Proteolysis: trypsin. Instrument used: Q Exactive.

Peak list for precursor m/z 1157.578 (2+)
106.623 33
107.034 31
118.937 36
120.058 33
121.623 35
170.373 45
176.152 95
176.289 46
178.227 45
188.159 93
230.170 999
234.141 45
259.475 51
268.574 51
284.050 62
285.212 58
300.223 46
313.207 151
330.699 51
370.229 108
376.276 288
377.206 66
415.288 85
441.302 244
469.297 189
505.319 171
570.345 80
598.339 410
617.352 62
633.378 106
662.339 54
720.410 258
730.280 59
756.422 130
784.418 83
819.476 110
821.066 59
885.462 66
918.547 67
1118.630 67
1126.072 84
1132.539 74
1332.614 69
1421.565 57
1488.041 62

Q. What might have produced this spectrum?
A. [+229.1629]-M[+15.9949]GVEWTSC[+57.0215]AEVVSQEK[+229.1629] (0.99)

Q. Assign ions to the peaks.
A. {"y1": 376.28, "y2": 505.32, "y3": 633.38, "y4": 720.41, "y5": 819.48, "y6": 918.55, "y8": 1118.63, "b1": 377.21, "b4": 662.34, "b2-CH4SO": 370.23, "b3-CH4SO": 469.30, "b4-CH4SO": 598.34, "b5-CH4SO": 784.42, "b6-CH4SO": 885.46, "b10-CH4SO": 1332.61, "tag ion": 230.17}